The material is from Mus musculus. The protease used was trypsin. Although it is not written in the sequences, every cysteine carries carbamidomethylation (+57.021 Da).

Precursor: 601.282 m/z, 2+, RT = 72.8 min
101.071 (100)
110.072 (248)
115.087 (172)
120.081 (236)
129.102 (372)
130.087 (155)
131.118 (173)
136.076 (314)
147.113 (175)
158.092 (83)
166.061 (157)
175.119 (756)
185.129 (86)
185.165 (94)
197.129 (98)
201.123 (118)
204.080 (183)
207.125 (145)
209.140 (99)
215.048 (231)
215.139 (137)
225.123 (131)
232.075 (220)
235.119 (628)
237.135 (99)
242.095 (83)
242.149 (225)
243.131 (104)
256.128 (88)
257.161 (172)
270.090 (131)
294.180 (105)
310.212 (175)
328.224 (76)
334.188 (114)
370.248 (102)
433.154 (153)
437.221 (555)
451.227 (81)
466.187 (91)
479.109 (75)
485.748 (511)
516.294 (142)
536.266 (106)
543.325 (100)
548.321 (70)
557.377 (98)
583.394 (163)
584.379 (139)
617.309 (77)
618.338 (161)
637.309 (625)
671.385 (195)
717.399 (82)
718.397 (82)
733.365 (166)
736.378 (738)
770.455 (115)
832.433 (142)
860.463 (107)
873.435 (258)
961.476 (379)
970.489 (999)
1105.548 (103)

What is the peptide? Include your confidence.
ACPHVWFER
Confidence: 99%
Also possible: n/a

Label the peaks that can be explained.
y1 at 175.119, y3 at 451.227, y4 at 637.309, y5 at 736.378, y6 at 873.435, y6++ at 437.221, y7 at 970.489, y7++ at 485.748, b2 at 232.075, b4 at 466.187, y1-NH3 at 158.092, a2 at 204.080, PH-CO internal at 207.125, HV-CO internal at 209.140, PH internal at 235.119, HV internal at 237.135, PHV internal at 334.188, Imm-H at 110.072, Imm-F at 120.081
Likely also present: IQEVDAQMLR, 2+, precursor 601.81. Ions: b2 at 242.149, y5 at 618.338, y6 at 733.365, y7 at 832.433, y8 at 961.476